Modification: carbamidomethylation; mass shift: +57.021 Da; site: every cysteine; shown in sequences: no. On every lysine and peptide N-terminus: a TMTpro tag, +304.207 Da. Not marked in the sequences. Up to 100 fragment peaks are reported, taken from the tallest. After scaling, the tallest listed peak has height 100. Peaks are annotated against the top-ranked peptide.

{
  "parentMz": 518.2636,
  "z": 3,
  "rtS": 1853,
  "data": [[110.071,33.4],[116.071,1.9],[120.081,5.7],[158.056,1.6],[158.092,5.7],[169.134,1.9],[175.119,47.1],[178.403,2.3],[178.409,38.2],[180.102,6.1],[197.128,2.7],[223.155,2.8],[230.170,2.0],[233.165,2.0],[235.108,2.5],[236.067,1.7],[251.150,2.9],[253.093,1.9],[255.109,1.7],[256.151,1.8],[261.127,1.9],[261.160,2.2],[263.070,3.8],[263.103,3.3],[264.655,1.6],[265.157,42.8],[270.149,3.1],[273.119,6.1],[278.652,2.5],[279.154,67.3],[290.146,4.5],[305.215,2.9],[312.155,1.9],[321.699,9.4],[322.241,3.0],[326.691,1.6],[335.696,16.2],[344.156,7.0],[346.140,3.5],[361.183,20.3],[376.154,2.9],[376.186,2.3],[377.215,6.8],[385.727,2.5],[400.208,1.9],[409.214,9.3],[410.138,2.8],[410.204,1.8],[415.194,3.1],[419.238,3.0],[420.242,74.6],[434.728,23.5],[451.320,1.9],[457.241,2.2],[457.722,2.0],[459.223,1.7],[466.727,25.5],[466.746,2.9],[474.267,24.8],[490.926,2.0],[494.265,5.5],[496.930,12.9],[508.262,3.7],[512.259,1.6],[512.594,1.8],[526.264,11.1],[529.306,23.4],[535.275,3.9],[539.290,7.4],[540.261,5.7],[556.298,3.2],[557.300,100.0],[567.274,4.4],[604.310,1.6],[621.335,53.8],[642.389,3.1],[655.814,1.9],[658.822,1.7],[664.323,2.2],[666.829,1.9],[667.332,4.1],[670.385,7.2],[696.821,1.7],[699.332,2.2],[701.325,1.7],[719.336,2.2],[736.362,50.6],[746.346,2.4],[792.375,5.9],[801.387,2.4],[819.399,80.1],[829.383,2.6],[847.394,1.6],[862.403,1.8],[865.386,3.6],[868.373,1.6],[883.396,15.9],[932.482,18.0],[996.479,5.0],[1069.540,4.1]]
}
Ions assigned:
| m/z | ion |
|---|---|
| 110.071 | immonium H |
| 120.081 | immonium F |
| 158.092 | y1-NH3 |
| 175.119 | y1 |
| 223.155 | internal HL-CO |
| 233.165 | internal FL-CO |
| 235.108 | internal DF-CO |
| 251.150 | internal HL |
| 261.127 | internal LM[Oxidation] |
| 261.160 | internal FL |
| 263.070 | internal M[Oxidation]D |
| 263.103 | internal DF |
| 270.149 | b2-H2O++ |
| 273.119 | y2-NH3 |
| 279.154 | b2++ |
| 290.146 | y2 |
| 305.215 | intact tag |
| 326.691 | b3-H2O++ |
| 335.696 | b3++ |
| 344.156 | y3-NH3 |
| 361.183 | y3 |
| 376.154 | internal LM[Oxidation]D |
| 376.186 | internal DFL |
| 400.208 | b4-H2O++ |
| 409.214 | b4++ |
| 410.138 | internal M[Oxidation]DF |
| 420.242 | b1 |
| 457.241 | y4-NH3 |
| 457.722 | b5-H2O++ |
| 466.727 | b5++ |
| 474.267 | y4 |
| 496.930 | parent-CH4SO+++ |
| 512.259 | parent-H2O+++ |
| 512.594 | parent-H2O+++ isotope |
| 529.306 | a2 |
| 535.275 | y9-CH4SO++ |
| 539.290 | b2-H2O |
| 540.261 | b6++ |
| 557.300 | b2 |
| 567.274 | y9++ |
| 604.310 | y5-NH3 |
| 621.335 | y5 |
| 642.389 | a3 |
| 670.385 | b3 |
| 719.336 | y6-NH3 |
| 736.362 | y6 |
| 819.399 | y7-CH4SO |
| 865.386 | y7-H2O |
| 883.396 | y7 |
| 932.482 | y8-CH4SO |
| 996.479 | y8 |
| 1069.540 | y9-CH4SO |
Proposed sequence: DHLM[Oxidation]DFLADR
Confidence in the match: high, 99%
PTMs: oxidation on M4
Calculated mass: 1551.7676 Da
Cleavages seen: 9 of 9
Neutral mass: 1551.769 Da
Residues the ladder does not order: none

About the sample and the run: The sample is from Homo sapiens. Recorded for this sample: strain: HCT116; material: cell lysate; extract: soluble fraction after 48-58 °C heat gradient; multiplexed treatments: water control, O-acetyl-ADP-ribose, ADP-ribose, nicotinamide, NAD, AMP (1 mM each). The digest was prepared with trypsin. For these measurements the instrument was Orbitrap Fusion Lumos and fragmentation was done by HCD.